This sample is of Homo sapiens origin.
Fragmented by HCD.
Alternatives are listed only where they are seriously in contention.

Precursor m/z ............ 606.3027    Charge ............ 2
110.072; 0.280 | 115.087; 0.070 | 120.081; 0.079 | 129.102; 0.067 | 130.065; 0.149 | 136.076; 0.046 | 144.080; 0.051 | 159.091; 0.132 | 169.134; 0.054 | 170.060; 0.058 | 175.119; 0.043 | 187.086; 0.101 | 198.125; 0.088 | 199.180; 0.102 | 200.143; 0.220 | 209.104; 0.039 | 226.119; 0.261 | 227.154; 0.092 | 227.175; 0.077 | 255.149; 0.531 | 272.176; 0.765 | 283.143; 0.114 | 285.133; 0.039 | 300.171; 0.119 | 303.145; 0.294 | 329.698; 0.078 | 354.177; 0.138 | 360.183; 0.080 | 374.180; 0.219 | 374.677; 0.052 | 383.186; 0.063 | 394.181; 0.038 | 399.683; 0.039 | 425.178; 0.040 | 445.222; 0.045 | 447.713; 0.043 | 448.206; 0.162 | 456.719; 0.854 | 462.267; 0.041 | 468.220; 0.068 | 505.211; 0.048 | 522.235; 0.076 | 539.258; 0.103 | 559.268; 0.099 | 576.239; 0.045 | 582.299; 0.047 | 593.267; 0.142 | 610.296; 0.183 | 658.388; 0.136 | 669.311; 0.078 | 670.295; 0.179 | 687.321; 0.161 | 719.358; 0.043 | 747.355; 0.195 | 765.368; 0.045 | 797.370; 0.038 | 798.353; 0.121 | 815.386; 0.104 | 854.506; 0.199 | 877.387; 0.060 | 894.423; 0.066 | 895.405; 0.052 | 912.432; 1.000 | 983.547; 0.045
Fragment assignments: y2 +HF at 303.145, y3 +A at 374.180, y4 +A at 445.222, y5 +N at 559.268, y6 +Q at 687.321, y7 +Q at 815.386, y8 +P at 912.432, y8^2+ at 456.719, b2 +WL at 300.171, y2-18 at 285.133, y6-17 at 670.295, y7-17 at 798.353, y7-17^2+ at 399.683, y8-17 at 895.405, y8-17^2+ at 448.206, a2 at 272.176, int(PQ-28) at 198.125, int(AH) at 209.104, int(PQ) at 226.119, int(PQQ) at 354.177, int(NAAH) at 394.181, int(PQQN) at 468.220, int(PQQNA) at 539.258, int(PQQNAA) at 610.296, imm. H at 110.072, imm. F at 120.081, imm. W at 159.091
Proposed sequence: WLPQQNAAHF
Confidence in the match: almost certain
PTMs: none | Formula: C57H78N16O14 | Cleavages seen: 7 of 9 | From protein: Serine/threonine-protein phosphatase 2A 55 kDa regulatory subunit B delta isoform (PPP2R2D, Q66LE6) | Taxon: Homo sapiens | Order not shown by the fragments: W1-L2, H9-F10